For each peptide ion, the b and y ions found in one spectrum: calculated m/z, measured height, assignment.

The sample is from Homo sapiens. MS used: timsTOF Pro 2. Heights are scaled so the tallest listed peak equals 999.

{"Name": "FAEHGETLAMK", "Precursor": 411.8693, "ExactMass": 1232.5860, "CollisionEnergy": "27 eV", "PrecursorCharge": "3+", "mass_to_charge": [243.111, 278.153, 349.190, 443.726, 462.274, 485.214, 508.247, 543.766, 563.322, 671.278, 692.365, 749.386, 772.326, 885.410, 886.445, 956.447], "intensity": [597, 526, 804, 969, 372, 402, 650, 698, 910, 981, 142, 999, 426, 284, 615, 360], "ann": ["b4(2+)", "y2", "y3", "y8(2+)", "y4", "b4", "y9(2+)", "y10(2+)", "y5", "b6", "y6", "y7", "b7", "b8", "y8", "b9"]}

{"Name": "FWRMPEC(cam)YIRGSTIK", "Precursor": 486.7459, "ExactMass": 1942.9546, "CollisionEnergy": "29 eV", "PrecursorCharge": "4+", "mass_to_charge": [224.642, 387.745, 469.277, 490.256, 549.292, 613.814, 621.297, 661.399, 662.340, 718.349, 727.860, 748.850, 774.483, 805.911, 842.890, 847.392, 937.547, 1097.577, 1226.620, 1323.673], "intensity": [425, 484, 295, 999, 338, 236, 284, 205, 470, 220, 478, 242, 304, 352, 349, 324, 281, 107, 146, 149], "ann": ["y4(2+)", "y7(2+)", "y8(2+)", "b3", "y9(2+)", "y10(2+)", "b4", "y6", "y11(2+)", "b5", "y12(2+)", "b11(2+)", "y7", "y13(2+)", "b13(2+)", "b6", "y8", "y9", "y10", "y11"]}

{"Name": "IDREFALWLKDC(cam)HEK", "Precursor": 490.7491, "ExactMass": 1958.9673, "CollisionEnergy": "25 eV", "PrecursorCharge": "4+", "mass_to_charge": [465.229, 514.262, 558.269, 614.811, 650.329, 661.330, 688.272, 732.367, 816.367, 845.452, 929.451, 1031.531, 1115.530], "intensity": [999, 295, 645, 374, 500, 562, 311, 338, 165, 130, 216, 326, 283], "ann": ["y7(2+)", "b4", "y8(2+)", "y9(2+)", "y10(2+)", "b5", "y5", "b6", "y6", "b7", "y7", "b8", "y8"]}

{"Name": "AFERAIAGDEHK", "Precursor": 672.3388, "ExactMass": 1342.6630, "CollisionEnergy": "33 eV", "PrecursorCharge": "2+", "mass_to_charge": [284.172, 413.214, 585.263, 656.300, 759.415, 816.436, 931.463, 1197.565], "intensity": [999, 884, 947, 822, 759, 416, 978, 833], "ann": ["y2", "y3", "y5", "y6", "b7", "b8", "b9", "b11"]}

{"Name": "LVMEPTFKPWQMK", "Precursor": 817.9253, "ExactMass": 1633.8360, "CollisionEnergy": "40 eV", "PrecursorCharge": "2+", "mass_to_charge": [278.153, 344.200, 406.212, 473.243, 592.291, 689.344, 817.439, 818.412, 946.507, 964.507, 1065.555, 1162.608, 1229.639, 1291.650, 1422.691], "intensity": [845, 551, 647, 800, 346, 589, 929, 999, 391, 512, 640, 468, 519, 371, 858], "ann": ["y2", "b3", "y3", "b4", "y4", "y5", "y6", "b7", "b8", "y7", "y8", "y9", "b10", "y10", "y11"]}

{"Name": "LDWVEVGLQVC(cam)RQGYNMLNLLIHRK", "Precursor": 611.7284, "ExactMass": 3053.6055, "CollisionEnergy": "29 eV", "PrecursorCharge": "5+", "mass_to_charge": [415.198, 440.273, 514.266, 553.357, 643.309, 666.441, 742.377, 779.525, 799.398, 893.568, 1251.635], "intensity": [980, 999, 594, 716, 811, 603, 688, 330, 631, 923, 669], "ann": ["b3", "y3", "b4", "y4", "b5", "y5", "b6", "y6", "b7", "y7", "b21(2+)"]}

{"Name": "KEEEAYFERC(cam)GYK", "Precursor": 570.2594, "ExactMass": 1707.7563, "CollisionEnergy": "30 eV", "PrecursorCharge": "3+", "mass_to_charge": [342.168, 367.198, 387.187, 406.690, 527.228, 561.755, 587.267, 597.274, 661.795, 700.301, 726.317, 750.330, 790.838, 812.372, 897.399, 959.440, 1122.504, 1193.541], "intensity": [869, 588, 390, 68, 506, 841, 75, 897, 855, 164, 999, 96, 766, 363, 698, 506, 356, 664], "ann": ["y5(2+)", "y3", "b3", "y6(2+)", "y4", "y8(2+)", "b5", "y9(2+)", "y10(2+)", "b11(2+)", "y11(2+)", "b6", "y12(2+)", "y6", "b7", "y7", "y8", "y9"]}

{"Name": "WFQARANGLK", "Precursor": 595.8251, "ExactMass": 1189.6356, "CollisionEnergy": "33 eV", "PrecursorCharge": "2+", "mass_to_charge": [260.197, 317.218, 334.155, 431.261, 533.251, 658.399, 729.437, 760.389, 857.495, 874.432, 931.453, 1004.564, 1044.537], "intensity": [500, 65, 999, 624, 489, 271, 771, 521, 570, 244, 472, 635, 461], "ann": ["y2", "y3", "b2", "y4", "b4", "y6", "y7", "b6", "y8", "b7", "b8", "y9", "b9"]}

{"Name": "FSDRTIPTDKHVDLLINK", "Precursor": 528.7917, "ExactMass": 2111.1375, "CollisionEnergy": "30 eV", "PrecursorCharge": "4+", "mass_to_charge": [253.622, 261.156, 374.240, 476.285, 487.324, 506.236, 540.332, 581.299, 597.846, 600.408, 607.283, 648.370, 696.896, 699.362, 715.435, 720.367, 813.418, 814.503, 817.420, 869.960, 951.562, 1033.495, 1079.657], "intensity": [534, 412, 420, 339, 301, 705, 427, 248, 362, 301, 854, 999, 564, 252, 534, 519, 328, 339, 305, 473, 156, 431, 88], "ann": ["b4(2+)", "y2", "y3", "y8(2+)", "y4", "b4", "y9(2+)", "b10(2+)", "y10(2+)", "y5", "b5", "y11(2+)", "y12(2+)", "b12(2+)", "y6", "b6", "b14(2+)", "y7", "b7", "b15(2+)", "y8", "b9", "y9"]}

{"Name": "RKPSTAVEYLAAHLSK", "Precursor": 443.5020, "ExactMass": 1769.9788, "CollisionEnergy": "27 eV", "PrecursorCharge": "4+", "mass_to_charge": [347.229, 435.246, 469.288, 516.280, 555.325, 601.332, 626.362, 641.373, 869.484, 1031.552], "intensity": [314, 847, 354, 461, 538, 488, 479, 999, 408, 354], "ann": ["y3", "b8(2+)", "b4", "y9(2+)", "y5", "y11(2+)", "y6", "b6", "b8", "y9"]}

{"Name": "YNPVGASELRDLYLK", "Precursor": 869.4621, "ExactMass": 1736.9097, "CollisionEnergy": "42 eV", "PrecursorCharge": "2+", "mass_to_charge": [260.197, 278.114, 423.260, 474.235, 531.256, 536.344, 602.293, 689.325, 807.472, 920.556, 1087.553, 1136.631, 1202.580, 1207.668, 1264.690, 1315.664, 1460.811, 1478.727], "intensity": [982, 999, 434, 827, 852, 672, 811, 344, 712, 434, 393, 377, 246, 319, 704, 459, 336, 401], "ann": ["y2", "b2", "y3", "b4", "b5", "y4", "b6", "b7", "y6", "y7", "b10", "y9", "b11", "y10", "y11", "b12", "y13", "b13"]}

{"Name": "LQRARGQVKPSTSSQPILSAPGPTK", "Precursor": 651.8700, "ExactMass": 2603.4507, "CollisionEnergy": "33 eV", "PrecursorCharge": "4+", "mass_to_charge": [345.213, 402.235, 455.272, 490.792, 499.287, 519.320, 570.325, 611.362, 657.357, 661.886, 705.402, 748.918, 770.441, 812.948, 883.525, 918.016, 980.578, 1195.668], "intensity": [338, 240, 375, 427, 815, 538, 470, 430, 209, 393, 347, 999, 473, 602, 197, 246, 387, 86], "ann": ["y3", "y4", "b8(2+)", "y10(2+)", "y5", "b9(2+)", "y6", "b11(2+)", "y7", "b12(2+)", "b13(2+)", "b14(2+)", "y8", "b15(2+)", "y9", "b17(2+)", "y10", "y12"]}

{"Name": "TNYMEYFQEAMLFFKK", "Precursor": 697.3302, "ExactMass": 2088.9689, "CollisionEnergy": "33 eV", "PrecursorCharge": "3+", "mass_to_charge": [216.098, 275.208, 379.161, 422.276, 442.757, 569.345, 571.307, 639.244, 644.842, 682.429, 726.373, 790.895, 802.308, 813.469, 856.415, 884.506, 937.946, 994.968, 1013.549, 1141.607, 1277.514, 1288.676], "intensity": [303, 577, 283, 353, 283, 288, 537, 378, 497, 219, 522, 532, 432, 259, 532, 432, 999, 601, 378, 328, 363, 263], "ann": ["b2", "y2", "b3", "y3", "y7(2+)", "y4", "y9(2+)", "b5", "y10(2+)", "y5", "y11(2+)", "y12(2+)", "b6", "y6", "y13(2+)", "y7", "y14(2+)", "y15(2+)", "y8", "y9", "b10", "y10"]}